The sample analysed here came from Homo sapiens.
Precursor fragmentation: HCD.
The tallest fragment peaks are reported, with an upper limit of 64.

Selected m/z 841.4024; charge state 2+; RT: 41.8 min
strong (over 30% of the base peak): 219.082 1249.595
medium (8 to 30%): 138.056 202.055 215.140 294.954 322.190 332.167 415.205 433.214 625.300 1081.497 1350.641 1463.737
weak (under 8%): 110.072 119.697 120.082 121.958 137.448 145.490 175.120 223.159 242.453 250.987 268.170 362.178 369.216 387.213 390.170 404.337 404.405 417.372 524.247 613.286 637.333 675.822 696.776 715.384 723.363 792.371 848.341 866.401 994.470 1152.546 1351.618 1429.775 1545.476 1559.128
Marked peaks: Imm-F 120.082; y1 175.120; internal-LT 215.140; b2 219.082; b3-64 268.170; y2 322.190; b3 332.167; internal-M[+15.9949]LT 362.178; b4-64 369.216; b4-18 415.205; b4 433.214; y4 524.247; y11^2 625.300; y5 637.333; y12^2 675.822; y13-18^2 723.363; y7 866.401; y8 994.470; y9 1081.497; y10 1152.546; y11 1249.595; y12 1350.641; y13 1463.737
Call: AM[+15.9949]LTPASQNDLSDFR [almost certain, 99%]
Theoretical neutral mass: 1680.7777 Da
Matched intensity: 75%
From protein: Taperin (TPRN, Q4KMQ1)
Position in protein: 690-704
Taxon: Homo sapiens